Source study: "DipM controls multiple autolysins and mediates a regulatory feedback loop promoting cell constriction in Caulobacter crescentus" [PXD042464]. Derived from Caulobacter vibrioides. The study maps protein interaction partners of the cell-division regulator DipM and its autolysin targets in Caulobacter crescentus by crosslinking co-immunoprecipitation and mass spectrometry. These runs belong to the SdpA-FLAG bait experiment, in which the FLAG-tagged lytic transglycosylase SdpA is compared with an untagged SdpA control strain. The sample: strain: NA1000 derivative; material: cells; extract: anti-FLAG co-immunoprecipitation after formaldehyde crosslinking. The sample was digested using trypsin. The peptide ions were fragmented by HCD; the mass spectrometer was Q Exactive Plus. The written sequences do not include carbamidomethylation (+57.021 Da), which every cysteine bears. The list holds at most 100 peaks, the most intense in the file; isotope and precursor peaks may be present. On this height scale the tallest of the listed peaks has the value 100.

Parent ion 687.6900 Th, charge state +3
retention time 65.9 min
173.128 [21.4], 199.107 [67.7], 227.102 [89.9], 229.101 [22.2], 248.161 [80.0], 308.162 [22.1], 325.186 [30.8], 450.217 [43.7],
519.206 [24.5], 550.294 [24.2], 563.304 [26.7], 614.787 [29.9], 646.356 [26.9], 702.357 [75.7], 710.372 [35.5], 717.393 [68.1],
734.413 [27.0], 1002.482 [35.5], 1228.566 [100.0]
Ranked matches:
1. GPAPLNLAVPEYEFLSDTK [0.90]
Elemental formula: C95H145N21O30; Calculated mass: 2060.0466 Da; Error: +0.8 ppm; Explained intensity: 83%; Cleavages seen: 8 of 18; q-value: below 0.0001; Protein: Ubiquinol-cytochrome c reductase iron-sulfur subunit (CCNA_00505, A0A0H3C5K1); Protein positions: 161-179
Fragment annotation:
* 199.107 = PE-CO internal
* 227.102 = PE internal
* 248.161 = y2
* 325.186 = PLN internal
* 450.217 = y4
* 519.206 = PEYE internal
* 550.294 = b6
* 563.304 = y5
* 614.787 = y10(2+)
* 646.356 = b7-NH3
* 710.372 = y6
* 717.393 = b8-NH3
* 734.413 = b8
* 1002.482 = y8
* 1228.566 = y10